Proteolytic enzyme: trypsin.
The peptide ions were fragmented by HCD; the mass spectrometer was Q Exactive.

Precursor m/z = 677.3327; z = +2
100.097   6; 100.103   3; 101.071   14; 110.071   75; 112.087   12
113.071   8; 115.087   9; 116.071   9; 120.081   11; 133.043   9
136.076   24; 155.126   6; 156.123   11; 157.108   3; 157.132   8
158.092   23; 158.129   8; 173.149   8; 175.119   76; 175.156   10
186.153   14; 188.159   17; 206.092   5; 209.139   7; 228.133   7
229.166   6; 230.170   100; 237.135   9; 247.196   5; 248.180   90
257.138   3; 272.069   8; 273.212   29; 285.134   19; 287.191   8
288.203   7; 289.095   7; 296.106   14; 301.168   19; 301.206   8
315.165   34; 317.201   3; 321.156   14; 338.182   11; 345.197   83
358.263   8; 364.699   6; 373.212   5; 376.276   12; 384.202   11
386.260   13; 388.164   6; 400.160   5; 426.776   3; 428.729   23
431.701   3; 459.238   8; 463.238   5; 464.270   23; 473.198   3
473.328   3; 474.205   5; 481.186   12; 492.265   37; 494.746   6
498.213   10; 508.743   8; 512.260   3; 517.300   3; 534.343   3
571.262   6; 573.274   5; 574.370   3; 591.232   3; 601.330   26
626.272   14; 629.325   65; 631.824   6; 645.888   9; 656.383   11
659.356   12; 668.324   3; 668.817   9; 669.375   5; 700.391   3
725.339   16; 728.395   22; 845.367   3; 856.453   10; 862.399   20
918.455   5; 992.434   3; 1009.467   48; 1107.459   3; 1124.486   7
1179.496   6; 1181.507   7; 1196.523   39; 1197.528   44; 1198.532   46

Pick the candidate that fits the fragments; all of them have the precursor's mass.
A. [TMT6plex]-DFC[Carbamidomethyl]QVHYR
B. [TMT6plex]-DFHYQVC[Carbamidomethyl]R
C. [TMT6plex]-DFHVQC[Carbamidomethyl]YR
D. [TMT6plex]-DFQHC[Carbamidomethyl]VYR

C fits best. Count of matched b and y ions: 8 for A, 8 for B, 16 for C and 8 for D.

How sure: high
Peaks accounted for: 230.170 is cleaved tag, 345.197 is b1, 175.119 is y1, 110.071 is Imm-H, 629.325 is b3, 1009.467 is y7, 492.265 is b2, 601.330 is a3, 136.076 is Imm-Y, 428.729 is b5^2, 464.270 is a2, 158.092 is y1-NH3, 728.395 is b4, 862.399 is y6, 285.134 is internal-FH, 725.339 is y5, 626.272 is y4, 101.071 is Imm-Q, 321.156 is y2-NH3, 112.087 is Imm-R-NH3, 481.186 is y3-NH3, 120.081 is Imm-F, 338.182 is y2, 384.202 is internal-FHV, 498.213 is y3, 856.453 is b5, 237.135 is internal-HV, 133.043 is Imm-C(cam), 668.817 is precursor-NH3^2, 508.743 is b6^2, 209.139 is internal-HV-CO, 228.133 is internal-VQ, 289.095 is internal-QC[Carbamidomethyl], 364.699 is b4^2, 388.164 is internal-VQC[Carbamidomethyl], 257.138 is internal-FH-CO, 845.367 is y6-NH3, 992.434 is y7-NH3, 157.108 is y1-H2O, 668.324 is precursor-H2O^2, 431.701 is y6^2, 317.201 is a1, 512.260 is internal-FHVQ